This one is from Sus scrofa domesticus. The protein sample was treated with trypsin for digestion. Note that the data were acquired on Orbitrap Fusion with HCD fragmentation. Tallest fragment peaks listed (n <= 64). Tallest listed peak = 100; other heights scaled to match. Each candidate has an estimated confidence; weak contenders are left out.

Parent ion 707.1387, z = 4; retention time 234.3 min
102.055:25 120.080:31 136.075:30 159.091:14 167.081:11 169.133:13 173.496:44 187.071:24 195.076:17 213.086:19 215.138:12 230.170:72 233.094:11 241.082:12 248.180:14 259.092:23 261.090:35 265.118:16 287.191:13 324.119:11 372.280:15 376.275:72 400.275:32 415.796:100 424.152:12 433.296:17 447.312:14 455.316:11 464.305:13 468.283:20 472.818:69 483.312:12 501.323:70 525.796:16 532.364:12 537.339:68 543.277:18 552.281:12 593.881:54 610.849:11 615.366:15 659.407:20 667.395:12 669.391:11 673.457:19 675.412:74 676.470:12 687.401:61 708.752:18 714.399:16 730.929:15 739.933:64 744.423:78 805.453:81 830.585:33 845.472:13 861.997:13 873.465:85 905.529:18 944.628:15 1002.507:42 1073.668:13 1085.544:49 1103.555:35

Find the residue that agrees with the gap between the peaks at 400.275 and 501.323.
The gap comes to 101.048. The residue that fits is threonine (T), residue mass 101.048.

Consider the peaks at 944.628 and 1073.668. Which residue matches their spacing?
A difference of 129.040 is observed; it matches glutamate (E), residue mass 129.043.

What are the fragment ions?
376.28: y1
830.59: y3
415.80: y3++
944.63: y4
472.82: y4++
1073.67: y5
537.34: y5++
593.88: y6++
675.41: y7++
739.93: y8++
805.45: y9++
862.00: y10++
287.19: b1
400.28: b2
501.32: b3
687.40: b4
744.42: b5
873.47: b6
1002.51: b7
1103.56: b8
464.31: y4-NH3++
730.93: y8-H2O++
483.31: b3-H2O
669.39: b4-H2O
1085.54: b8-H2O
372.28: a2
659.41: a4
845.47: a6
187.07: int(GE)
215.14: int(IT)
233.09: int(ME-CO)
241.08: int(EE-H2O)
259.09: int(EE)
261.09: int(ME)
424.15: int(MEY)
455.32: int(PK[TMT6plex])
102.06: immonium E
136.08: immonium Y
159.09: immonium W
230.17: tag ion

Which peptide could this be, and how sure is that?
{"[TMT6plex]-GITWGEETLMEYLENPK[TMT6plex]K[TMT6plex]": "confident, 99%"}